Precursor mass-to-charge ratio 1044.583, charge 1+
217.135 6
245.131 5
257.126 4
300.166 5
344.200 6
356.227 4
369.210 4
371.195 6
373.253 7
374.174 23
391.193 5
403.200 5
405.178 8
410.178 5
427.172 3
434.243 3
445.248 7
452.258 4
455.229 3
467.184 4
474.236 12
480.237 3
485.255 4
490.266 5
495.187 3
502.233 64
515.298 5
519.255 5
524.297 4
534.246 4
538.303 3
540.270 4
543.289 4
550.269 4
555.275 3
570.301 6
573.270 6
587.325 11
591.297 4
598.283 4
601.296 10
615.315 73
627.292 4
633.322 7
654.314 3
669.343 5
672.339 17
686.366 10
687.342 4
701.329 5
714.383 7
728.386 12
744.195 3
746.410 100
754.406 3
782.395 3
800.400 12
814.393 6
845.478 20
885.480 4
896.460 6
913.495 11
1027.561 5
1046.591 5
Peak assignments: y3 +QIL at 373.253 | y6 +PFE at 746.410 | y7 +V at 845.478 | b5 at 543.289 | b6 +E at 672.339 | b7 +Q at 800.400 | b8 +I at 913.495 | y4-17 at 485.255 | y6-18 at 728.386 | b6-18 at 654.314 | b7-18 at 782.395 | b8-17 at 896.460 | a5 at 515.298 | a8 at 885.480 | precursor-17 at 1027.561 | int(VPF) at 344.200 | int(EQI) at 371.195 | int(PFE) at 374.174 | int(FEQ) at 405.178 | int(PFEQ) at 502.233 | int(PFEQI) at 615.315
Sequence: AQVPFEQIL (high, 99%)
Modified residues: none | Chemical formula: C49H77N11O14 | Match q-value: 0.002 | Protein: Calcium and integrin-binding protein 1 (CIB1, Q99828) | Position in protein: 51-59 | Order taken from the database: A1-Q2, P4-F5

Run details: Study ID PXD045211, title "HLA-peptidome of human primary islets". The biological source of the sample is Homo sapiens. Which protease was used? None; the peptides were measured undigested. Note that the instrument was timsTOF SCP.